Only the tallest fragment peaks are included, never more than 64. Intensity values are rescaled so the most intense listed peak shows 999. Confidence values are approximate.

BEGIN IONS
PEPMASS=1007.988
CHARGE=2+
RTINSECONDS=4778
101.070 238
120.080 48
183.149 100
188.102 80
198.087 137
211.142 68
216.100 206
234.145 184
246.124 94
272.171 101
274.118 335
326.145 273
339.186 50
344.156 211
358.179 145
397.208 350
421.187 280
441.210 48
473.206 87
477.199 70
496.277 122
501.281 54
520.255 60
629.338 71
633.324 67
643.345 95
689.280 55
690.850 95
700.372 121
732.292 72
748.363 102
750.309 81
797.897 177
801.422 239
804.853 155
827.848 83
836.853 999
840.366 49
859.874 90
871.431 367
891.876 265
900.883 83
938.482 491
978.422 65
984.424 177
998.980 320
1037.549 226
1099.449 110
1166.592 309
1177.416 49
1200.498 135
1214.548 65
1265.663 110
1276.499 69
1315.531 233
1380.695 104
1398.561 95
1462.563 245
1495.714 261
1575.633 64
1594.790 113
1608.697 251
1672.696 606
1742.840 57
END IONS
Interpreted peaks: {"imm(Q)": 101.07, "imm(F)": 120.08, "a2+": 246.12, "y2+": 272.17, "b2+": 274.12, "b3+": 421.19, "int(FVDD)": 477.20, "y4+": 501.28, "b4+": 520.26, "y5+": 629.34, "y12++": 690.85, "y6+": 700.37, "b6-H2O+": 732.29, "y13++": 748.36, "b6+": 750.31, "y14++": 797.90, "y7+": 801.42, "y15++": 871.43, "y8+": 938.48, "b8+": 978.42, "parent-H2O++": 998.98, "y9+": 1037.55, "y10+": 1166.59, "b10+": 1214.55, "y11+": 1265.66, "y12+": 1380.70, "y13+": 1495.71, "y14+": 1594.79}
Candidate: SWFVDDVEVHTAQTQPR - confident
Mods: none; Elemental formula: C89H131N25O29; Theoretical neutral mass: 2013.9545 Da; Matched intensity: 43%; Backbone bonds with an ion: 13 of 16; Specificity: one end was not made by the enzyme; Residues whose order the peaks leave open: S1-W2, T14-Q15, P16-R17

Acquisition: The peptides come from proteins digested with trypsin. What were the spectra measured on? LTQ Orbitrap Elite.